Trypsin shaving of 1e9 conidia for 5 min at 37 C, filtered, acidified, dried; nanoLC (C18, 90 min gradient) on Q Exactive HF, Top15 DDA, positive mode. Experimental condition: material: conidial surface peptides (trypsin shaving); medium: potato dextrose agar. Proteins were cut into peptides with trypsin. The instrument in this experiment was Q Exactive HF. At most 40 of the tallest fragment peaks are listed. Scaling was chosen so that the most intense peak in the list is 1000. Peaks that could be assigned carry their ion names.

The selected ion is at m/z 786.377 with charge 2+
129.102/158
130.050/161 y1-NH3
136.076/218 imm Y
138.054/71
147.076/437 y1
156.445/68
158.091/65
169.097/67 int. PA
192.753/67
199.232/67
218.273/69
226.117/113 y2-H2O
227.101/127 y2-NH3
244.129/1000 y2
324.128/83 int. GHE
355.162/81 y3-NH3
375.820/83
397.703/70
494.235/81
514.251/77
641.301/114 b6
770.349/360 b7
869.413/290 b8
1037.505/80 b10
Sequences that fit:
#1 VFEAGHEVPAYQPQ (prob. 90%)
Share of listed intensity explained: 78% | Bonds covered: 6 of 13 | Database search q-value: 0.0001 | Precursor neutral mass: 1570.739 Da | Specificity: one end was not made by the enzyme | Stretches of unproven order: V1-H6, P9-A10, Y11-Q12